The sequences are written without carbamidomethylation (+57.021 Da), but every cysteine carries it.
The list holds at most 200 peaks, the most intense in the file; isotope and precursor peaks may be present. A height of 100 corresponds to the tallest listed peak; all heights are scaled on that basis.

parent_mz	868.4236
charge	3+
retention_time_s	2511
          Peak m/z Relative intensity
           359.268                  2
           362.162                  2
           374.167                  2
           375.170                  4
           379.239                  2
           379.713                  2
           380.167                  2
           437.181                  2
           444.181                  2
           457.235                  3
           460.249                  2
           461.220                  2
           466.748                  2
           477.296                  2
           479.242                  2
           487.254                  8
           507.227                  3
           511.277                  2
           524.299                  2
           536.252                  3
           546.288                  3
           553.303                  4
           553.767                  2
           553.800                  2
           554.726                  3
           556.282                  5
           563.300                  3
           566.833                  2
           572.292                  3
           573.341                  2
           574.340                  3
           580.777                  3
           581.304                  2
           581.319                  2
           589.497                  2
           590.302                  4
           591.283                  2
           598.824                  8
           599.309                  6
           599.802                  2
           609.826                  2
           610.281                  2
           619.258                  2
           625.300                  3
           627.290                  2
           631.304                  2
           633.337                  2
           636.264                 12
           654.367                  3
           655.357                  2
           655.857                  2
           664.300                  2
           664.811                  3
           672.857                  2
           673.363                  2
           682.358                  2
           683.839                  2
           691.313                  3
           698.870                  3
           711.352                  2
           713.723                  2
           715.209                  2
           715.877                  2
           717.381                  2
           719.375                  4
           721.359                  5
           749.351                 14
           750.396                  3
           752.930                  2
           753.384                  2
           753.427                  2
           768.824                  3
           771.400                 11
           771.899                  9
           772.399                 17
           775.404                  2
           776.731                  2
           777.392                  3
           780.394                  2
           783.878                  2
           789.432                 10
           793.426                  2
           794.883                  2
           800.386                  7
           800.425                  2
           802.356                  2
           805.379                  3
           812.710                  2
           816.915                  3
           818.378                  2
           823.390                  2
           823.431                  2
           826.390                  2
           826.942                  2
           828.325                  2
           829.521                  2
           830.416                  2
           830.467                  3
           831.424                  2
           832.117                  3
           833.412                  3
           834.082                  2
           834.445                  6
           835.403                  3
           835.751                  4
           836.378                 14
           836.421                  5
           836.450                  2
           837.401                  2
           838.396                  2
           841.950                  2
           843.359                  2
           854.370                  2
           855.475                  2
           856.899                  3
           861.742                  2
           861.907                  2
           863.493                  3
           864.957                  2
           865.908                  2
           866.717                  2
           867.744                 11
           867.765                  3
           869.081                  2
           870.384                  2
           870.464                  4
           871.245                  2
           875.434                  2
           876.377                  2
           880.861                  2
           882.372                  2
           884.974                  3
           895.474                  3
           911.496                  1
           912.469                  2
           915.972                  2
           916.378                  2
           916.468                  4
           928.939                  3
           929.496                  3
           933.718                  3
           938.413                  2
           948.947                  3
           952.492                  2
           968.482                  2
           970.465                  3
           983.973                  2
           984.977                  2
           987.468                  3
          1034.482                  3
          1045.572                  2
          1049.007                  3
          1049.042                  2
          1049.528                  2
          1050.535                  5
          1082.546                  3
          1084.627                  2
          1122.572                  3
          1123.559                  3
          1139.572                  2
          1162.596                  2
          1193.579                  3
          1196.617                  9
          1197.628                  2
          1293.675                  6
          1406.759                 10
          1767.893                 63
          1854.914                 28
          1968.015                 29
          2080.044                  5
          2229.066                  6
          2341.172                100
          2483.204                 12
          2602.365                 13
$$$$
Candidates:
  DFPFELSPEPPEGGPPGPW[+31.9898]ILHR	very low, 35%
Observed mass: 2602.249 Da
Ion assignments: 2341.17 is y21, 1767.89 is y16, 1968.02 is y18, 1854.91 is y17, 749.35 is b6, 836.38 is b7, 636.26 is b5, 771.40 is y14(2+), 771.90 is y14(2+) 13C, 487.25 is int. PFEL, 2080.04 is y19-17, 721.36 is a6, 1049.01 is y19(2+), 1122.57 is y20(2+), 507.23 is b4, 581.30 is y10(2+), 609.83 is y11(2+), 818.38 is b7-18, 875.43 is y16-18(2+), 1162.60 is y21-17(2+), 836.45 is y6-17

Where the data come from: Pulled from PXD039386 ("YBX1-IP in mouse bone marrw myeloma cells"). The analysed material came from Mus musculus. Sample details: material: bone marrow myeloma cells; treatment: immunoprecipitation with anti-YBX1 antibody; extract: YBX1 immunoprecipitate, in-gel trypsin digest. Proteins were proteolysed with trypsin. Which instrument and fragmentation? Q Exactive HF and CID.